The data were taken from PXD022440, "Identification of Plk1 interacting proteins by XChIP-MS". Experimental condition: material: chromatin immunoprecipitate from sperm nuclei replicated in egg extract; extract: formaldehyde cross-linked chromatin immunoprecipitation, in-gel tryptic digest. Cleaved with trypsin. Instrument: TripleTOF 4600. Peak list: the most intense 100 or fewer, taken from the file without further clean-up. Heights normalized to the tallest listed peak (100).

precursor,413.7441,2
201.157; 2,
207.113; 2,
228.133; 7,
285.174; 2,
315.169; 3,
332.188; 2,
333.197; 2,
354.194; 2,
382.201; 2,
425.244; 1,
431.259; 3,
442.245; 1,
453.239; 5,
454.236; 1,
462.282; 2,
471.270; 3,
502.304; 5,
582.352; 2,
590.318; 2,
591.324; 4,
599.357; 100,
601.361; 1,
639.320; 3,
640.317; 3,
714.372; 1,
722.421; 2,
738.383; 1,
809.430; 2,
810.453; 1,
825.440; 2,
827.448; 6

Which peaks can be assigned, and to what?
332.188 (y3 +NAK), 431.259 (y4 +V), 502.304 (y5 +A), 599.357 (y6 +P), 228.133 (b2 +NI), 315.169 (y3-NH3), 591.324 (b6-H2O)

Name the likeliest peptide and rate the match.
NIPAVNAK - 98%